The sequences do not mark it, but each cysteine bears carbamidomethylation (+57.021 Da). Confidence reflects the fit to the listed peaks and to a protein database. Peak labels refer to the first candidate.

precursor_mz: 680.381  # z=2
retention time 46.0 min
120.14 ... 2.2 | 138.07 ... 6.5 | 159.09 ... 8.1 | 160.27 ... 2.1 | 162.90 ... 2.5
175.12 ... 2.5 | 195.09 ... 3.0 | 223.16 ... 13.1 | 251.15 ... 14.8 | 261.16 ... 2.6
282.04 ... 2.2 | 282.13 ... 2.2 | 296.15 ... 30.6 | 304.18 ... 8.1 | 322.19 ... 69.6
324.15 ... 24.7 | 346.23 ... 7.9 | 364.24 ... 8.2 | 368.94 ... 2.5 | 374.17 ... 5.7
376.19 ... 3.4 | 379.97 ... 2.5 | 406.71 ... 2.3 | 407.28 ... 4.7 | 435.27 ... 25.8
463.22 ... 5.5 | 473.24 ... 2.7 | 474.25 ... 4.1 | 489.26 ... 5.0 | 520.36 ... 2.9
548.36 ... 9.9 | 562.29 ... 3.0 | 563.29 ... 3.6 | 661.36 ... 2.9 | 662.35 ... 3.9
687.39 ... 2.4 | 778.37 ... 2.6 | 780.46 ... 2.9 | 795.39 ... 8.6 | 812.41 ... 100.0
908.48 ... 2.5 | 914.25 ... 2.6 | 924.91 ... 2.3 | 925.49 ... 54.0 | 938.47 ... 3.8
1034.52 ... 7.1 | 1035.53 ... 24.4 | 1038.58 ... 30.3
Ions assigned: y1+ +R (175.12), y3+ +QW (489.26), y6+ +PPE (812.41), y6++ (406.71), y7+ +L (925.49), y8+ +I (1038.58), b3+ +ALH (322.19), b4+ +I (435.27), b5+ +L (548.36), y6-NH3+ (795.39), y7-NH3+ (908.48), b3-H2O+ (304.18), a4+ (407.28), a5+ (520.36), internal-LH-CO (223.16), internal-LH (251.15), internal-LHI (364.24), imm W (159.09)
Best match: ALHILPPEQWR (secure)
PTMs: none; Chemical formula: C64H98N18O15; Calculated mass: 1358.7459 Da; Matched intensity: 68%; Order taken from the database: A1-H3, P6-E8, Q9-W10

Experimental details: For digestion, trypsin was used. Measured on Orbitrap Exploris 480 (HCD).